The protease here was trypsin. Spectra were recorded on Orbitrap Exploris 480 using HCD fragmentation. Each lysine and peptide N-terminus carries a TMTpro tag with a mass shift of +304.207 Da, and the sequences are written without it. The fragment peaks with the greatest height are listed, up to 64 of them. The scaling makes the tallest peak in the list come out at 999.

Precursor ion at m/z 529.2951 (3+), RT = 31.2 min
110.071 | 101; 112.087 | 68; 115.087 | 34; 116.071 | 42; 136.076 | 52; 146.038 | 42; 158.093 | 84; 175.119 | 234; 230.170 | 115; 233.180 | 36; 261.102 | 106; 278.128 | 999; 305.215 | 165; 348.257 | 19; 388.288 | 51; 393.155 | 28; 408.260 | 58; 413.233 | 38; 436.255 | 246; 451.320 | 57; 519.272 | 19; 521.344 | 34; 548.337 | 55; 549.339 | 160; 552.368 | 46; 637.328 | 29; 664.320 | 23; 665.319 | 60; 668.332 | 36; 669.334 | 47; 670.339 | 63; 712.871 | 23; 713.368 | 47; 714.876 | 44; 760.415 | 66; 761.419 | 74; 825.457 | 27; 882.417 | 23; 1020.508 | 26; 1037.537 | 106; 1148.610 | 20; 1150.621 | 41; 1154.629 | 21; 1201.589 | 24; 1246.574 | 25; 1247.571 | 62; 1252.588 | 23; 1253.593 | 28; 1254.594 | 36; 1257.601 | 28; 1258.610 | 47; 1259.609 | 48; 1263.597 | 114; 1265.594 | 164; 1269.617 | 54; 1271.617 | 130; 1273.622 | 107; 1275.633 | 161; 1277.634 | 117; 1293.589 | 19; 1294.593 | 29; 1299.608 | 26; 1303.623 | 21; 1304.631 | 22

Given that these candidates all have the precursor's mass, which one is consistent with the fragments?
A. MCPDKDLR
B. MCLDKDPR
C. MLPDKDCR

Result: C, MLPDKDCR. The b and y ion matches total 3 for A, 3 for B and 11 for C.

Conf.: 99%
Annotation: {"y(2)": 278.128, "b(1)": 436.255, "y(1)": 175.119, "whole tag": 305.215, "b(2)": 549.339, "y(6)": 1037.537, "y(2)-NH3": 261.102, "y(1)-NH3": 158.093, "b(4)": 761.419, "imm(R-NH3)": 112.087, "int. PDKD": 760.415, "a(1)": 408.260, "int. DK": 548.337, "y(7)": 1150.621, "y(4)^2": 413.233, "a(2)": 521.344, "y(3)": 393.155, "y(4)": 825.457, "y(6)-NH3": 1020.508, "y(6)^2": 519.272}